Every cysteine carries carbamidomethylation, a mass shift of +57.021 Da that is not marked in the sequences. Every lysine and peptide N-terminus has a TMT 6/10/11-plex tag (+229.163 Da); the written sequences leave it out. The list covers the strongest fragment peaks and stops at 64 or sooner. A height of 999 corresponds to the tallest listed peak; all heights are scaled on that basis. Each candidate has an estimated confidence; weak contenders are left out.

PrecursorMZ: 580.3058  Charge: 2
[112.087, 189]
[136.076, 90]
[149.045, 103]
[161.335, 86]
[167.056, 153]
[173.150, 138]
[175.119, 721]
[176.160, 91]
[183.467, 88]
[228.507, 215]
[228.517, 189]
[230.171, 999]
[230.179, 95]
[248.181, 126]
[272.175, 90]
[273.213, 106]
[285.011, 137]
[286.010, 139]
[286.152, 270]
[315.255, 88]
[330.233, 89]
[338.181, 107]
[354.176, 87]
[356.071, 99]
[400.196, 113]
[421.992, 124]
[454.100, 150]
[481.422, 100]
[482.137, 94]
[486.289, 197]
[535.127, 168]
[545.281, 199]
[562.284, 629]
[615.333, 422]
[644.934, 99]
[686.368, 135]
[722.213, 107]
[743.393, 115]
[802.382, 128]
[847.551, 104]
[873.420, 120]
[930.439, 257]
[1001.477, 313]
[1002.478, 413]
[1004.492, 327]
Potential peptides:
1. GAGAEAGNQR (99%)
Modified residues: only the fixed ones | Monoisotopic mass: 1158.5944 Da | Mass error: +2.2 ppm | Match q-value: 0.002 | From protein: Sugar utilization regulatory protein IMP2 (IMP2', P32351) | Species: Saccharomyces cerevisiae | Observed mass: 1158.597 Da
Interpreted peaks:
[112.087, 189] = imm(R-NH3)
[136.076, 90] = none
[149.045, 103] = none
[161.335, 86] = none
[167.056, 153] = none
[173.150, 138] = none
[175.119, 721] = y1
[176.160, 91] = none
[183.467, 88] = none
[228.507, 215] = none
[228.517, 189] = none
[230.171, 999] = cleaved tag
[230.179, 95] = none
[248.181, 126] = none
[272.175, 90] = none
[273.213, 106] = none
[285.011, 137] = none
[286.010, 139] = none
[286.152, 270] = y2-NH3
[315.255, 88] = none
[330.233, 89] = a2
[338.181, 107] = none
[354.176, 87] = none
[356.071, 99] = none
[400.196, 113] = y3-NH3
[421.992, 124] = none
[454.100, 150] = none
[481.422, 100] = none
[482.137, 94] = none
[486.289, 197] = b4
[535.127, 168] = none
[545.281, 199] = y5
[562.284, 629] = none
[615.333, 422] = b5
[644.934, 99] = none
[686.368, 135] = b6
[722.213, 107] = none
[743.393, 115] = b7
[802.382, 128] = y8
[847.551, 104] = none
[873.420, 120] = y9
[930.439, 257] = none
[1001.477, 313] = none
[1002.478, 413] = none
[1004.492, 327] = none

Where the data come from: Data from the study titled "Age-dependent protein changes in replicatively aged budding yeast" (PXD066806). The analysed material came from Saccharomyces cerevisiae. The digesting enzyme was trypsin. Run on Q Exactive.